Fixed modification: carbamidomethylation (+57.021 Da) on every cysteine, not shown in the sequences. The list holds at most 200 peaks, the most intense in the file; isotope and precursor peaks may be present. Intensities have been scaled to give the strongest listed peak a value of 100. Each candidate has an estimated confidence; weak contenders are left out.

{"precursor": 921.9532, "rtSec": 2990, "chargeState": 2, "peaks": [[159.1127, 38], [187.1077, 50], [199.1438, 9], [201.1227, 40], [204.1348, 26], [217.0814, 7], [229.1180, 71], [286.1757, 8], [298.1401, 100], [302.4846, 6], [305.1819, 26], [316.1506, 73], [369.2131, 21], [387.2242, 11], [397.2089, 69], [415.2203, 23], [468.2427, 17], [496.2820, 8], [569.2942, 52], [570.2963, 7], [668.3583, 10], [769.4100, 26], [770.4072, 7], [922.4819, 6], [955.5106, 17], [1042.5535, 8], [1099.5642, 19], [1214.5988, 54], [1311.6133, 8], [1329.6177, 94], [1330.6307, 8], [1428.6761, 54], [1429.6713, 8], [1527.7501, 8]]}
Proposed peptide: VESVVDN(+0.98)GSSVTVTYTGK
Confidence: 99%
Modified residues: deamidation on N7
Chemical formula: C78H127N19O32
Matched intensity: 93%
Backbone bonds with an ion: 14 of 17
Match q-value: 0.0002
From protein: Dihydrolipoyl dehydrogenase (lpdA, A0ACD4B9U1)
Observed mass: 1841.892 Da
Residues whose order the peaks leave open: V1-E2, S10-V11, G17-K18
Matched peaks:
298.1401,b3-H2O
1329.6177,y13
316.1506,b3
229.1180,b2
397.2089,b4-H2O
1214.5988,y12
1428.6761,y14
569.2942,y5
187.1077,y2-NH3
201.1227,a2
769.4100,y7
204.1348,y2
305.1819,y3
415.2203,b4
1099.5642,y11
955.5106,y9
468.2427,y4
387.2242,a4
668.3583,y6
199.1438,internal VV
286.1757,internal SVV
1330.6307,y13 isotope
1311.6133,y13-H2O
1429.6713,y14 isotope
1527.7501,y15
496.2820,b5-H2O
1042.5535,y10
217.0814,internal ES
770.4072,y7 isotope
570.2963,y5 isotope

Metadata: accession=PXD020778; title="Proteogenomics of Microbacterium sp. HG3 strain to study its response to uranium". The biological source of the sample is Microbacterium sp. Recorded for this sample: strain: HG3. Proteolysis was carried out with trypsin. Tandem mass spectra were obtained on Q Exactive HF.